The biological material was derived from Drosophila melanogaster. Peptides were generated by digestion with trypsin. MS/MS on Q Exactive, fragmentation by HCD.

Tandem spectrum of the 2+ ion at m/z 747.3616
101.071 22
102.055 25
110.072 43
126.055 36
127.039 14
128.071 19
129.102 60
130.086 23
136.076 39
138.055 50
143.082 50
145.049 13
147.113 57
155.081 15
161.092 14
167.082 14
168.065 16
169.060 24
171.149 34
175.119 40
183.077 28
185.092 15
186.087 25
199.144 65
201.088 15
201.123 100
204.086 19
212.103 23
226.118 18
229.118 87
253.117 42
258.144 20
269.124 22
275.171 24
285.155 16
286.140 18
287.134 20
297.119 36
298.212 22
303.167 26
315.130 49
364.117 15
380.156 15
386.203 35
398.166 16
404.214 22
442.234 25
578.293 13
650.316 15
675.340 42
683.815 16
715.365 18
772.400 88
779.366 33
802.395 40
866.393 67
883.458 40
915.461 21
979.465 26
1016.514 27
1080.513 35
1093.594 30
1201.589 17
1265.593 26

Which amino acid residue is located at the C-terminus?
Lysine, K.

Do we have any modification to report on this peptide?
Yes; oxidation on M9.

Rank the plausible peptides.
1) VEGQTLSEM[+15.9949]VEQK | confident

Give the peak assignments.
201.123: a2+, 229.118: b2+, 866.393: y7+, 129.102: y1-H2O+, 147.113: y1+, 315.130: EGQ internal, 802.395: y7-CH4SO+, 297.119: EGQ-H2O internal, 386.203: y3-H2O+, 1080.513: y9+, 779.366: y6+, 979.465: y8+, 1265.593: y11+, 102.055: immonium E, 275.171: y2+, 130.086: y1-NH3+, 404.214: y3+, 269.124: GQT-H2O internal, 101.071: immonium Q, 258.144: a3+, 287.134: GQT internal, 286.140: b3+, 715.365: b7+, 650.316: y5+, 364.117: SEM[+15.9949] internal

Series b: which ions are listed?
b2, b3 and b7.